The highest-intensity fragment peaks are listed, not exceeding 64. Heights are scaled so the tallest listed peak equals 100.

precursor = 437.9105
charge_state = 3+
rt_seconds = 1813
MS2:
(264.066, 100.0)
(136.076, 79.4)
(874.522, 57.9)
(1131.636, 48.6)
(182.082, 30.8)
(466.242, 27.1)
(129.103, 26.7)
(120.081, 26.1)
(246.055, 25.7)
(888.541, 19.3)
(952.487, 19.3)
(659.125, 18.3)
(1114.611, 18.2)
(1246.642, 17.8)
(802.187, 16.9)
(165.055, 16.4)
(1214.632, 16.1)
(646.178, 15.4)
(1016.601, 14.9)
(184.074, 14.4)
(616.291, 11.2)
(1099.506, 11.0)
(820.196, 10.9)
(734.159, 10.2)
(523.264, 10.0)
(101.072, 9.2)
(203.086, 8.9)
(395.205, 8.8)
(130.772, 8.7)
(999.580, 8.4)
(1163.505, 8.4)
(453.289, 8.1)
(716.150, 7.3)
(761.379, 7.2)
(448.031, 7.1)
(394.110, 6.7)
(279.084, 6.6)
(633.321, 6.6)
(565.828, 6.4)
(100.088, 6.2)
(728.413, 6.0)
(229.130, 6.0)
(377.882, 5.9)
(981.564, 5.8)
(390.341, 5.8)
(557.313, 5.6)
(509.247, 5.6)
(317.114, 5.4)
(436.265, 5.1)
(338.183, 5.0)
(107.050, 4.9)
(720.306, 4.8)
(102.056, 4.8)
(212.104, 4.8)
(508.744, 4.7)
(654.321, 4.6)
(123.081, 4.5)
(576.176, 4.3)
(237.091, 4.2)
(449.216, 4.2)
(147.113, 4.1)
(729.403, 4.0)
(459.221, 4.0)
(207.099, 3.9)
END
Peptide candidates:
- RKVKFTQQNY: 90%
Chemical formula: C59H94N18O16
Theoretical neutral mass: 1310.7095 Da
Precursor mass error: +0.1 ppm
Explained intensity: 23%
Bonds covered: 3 of 9
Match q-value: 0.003
From protein: GTP-binding protein 4 (GTPBP4, Q9BZE4)
Ion assignments:
y1 182.08
b7 888.54
b8 1016.60
b9^2+ 565.83
b7-NH3^2+ 436.27
b8-NH3 999.58
b9-NH3^2+ 557.31
immonium Q 101.07
immonium F 120.08
immonium Y 136.08

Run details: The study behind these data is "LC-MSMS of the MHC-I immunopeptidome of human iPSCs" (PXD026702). This one is from Homo sapiens. Digestion enzyme: none used. Analysis was carried out on Q Exactive HF.